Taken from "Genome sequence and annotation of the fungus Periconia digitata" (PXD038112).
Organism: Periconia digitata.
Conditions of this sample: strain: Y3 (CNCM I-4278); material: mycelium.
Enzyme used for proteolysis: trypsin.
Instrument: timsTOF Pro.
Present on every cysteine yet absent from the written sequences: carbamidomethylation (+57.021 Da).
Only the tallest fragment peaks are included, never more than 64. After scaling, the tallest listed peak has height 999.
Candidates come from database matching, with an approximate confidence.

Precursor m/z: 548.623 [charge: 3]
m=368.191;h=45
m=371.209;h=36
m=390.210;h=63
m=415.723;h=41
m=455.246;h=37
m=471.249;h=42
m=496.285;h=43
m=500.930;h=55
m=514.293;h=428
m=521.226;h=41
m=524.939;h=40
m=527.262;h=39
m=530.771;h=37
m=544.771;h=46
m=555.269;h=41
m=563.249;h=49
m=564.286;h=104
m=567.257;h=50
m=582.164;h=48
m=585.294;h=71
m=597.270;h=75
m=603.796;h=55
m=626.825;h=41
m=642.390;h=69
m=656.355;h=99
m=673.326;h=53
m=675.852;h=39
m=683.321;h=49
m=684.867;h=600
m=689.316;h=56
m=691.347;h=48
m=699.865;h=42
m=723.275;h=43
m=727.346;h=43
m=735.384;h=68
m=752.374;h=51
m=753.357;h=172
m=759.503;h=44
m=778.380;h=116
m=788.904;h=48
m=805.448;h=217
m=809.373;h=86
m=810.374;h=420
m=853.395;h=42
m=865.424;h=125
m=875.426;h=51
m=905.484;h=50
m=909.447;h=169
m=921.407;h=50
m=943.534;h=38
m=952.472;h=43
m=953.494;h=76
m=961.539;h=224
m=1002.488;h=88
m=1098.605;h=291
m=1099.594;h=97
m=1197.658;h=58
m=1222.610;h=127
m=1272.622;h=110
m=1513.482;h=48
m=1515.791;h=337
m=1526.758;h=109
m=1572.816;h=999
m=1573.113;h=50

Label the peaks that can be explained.
y(5) = 514.29, y(6) = 642.39, y(7) = 805.45, y(9) = 961.54, y(10) = 1098.61, y(11) = 1197.66, y(12)++ = 656.36, y(13)++ = 684.87, y(14) = 1515.79, y(15) = 1572.82, b(7) = 683.32, int PGNV = 368.19

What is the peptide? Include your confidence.
AGFGNVHGVYKPGNVK
Est. probability: 0.99

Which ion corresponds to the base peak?
m/z 1572.816 is identified as y(15), representing the last 15 residues (GFGNVHGVYKPGNVK), charge 1+.

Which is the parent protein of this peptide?
Fructose-bisphosphate aldolase (PDIGIT_LOCUS13135, A0A9W4UQG6), residues 221 to 236.